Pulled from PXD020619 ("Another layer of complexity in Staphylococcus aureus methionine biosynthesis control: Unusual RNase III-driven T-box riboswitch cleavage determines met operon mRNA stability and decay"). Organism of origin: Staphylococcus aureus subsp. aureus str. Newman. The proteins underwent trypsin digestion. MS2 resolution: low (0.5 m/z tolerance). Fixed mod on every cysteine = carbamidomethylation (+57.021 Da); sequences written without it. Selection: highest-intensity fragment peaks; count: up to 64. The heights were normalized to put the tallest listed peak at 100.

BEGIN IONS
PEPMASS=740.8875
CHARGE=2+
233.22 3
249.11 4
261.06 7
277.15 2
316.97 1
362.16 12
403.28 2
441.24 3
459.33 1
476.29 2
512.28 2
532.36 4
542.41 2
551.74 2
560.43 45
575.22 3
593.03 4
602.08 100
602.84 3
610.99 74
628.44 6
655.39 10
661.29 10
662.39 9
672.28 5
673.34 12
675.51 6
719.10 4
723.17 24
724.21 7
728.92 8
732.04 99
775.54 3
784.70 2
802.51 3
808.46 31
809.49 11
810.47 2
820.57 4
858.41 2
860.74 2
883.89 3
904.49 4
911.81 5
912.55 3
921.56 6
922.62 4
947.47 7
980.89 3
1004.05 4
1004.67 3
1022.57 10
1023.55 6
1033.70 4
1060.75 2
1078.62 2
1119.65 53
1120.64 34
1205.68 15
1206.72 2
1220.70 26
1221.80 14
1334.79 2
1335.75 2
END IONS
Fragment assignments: 403.28 is y3; 661.29 is y5; 808.46 is y6; 1022.57 is y8; 1119.65 is y9; 1220.70 is y10; 610.99 is y10^2; 261.06 is b2; 362.16 is b3; 459.33 is b4; 560.43 is b5; 673.34 is b6; 820.57 is b7; 1078.62 is b9; 1334.79 is b11; 904.49 is y7-17; 1004.67 is y8-18; 602.08 is y10-18^2; 441.24 is b4-18; 542.41 is b5-18; 655.39 is b6-18; 802.51 is b7-18; 233.22 is a2; 732.04 is p-18^2; 809.49 is y6 isotope; 1023.55 is y8 isotope; 1120.64 is y9 isotope; 1221.80 is y10 isotope; 1335.75 is b11 isotope
Match: IFTPTIFEEQQK
Conf.: confident, 99%
Molecular formula: C69H105N15O21; Monoisotopic mass: 1479.7609 Da; Precursor mass error: -0.3 ppm; Intensity explained: 78%; Bonds covered: 8 of 11; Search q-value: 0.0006; Neutral mass: 1479.760 Da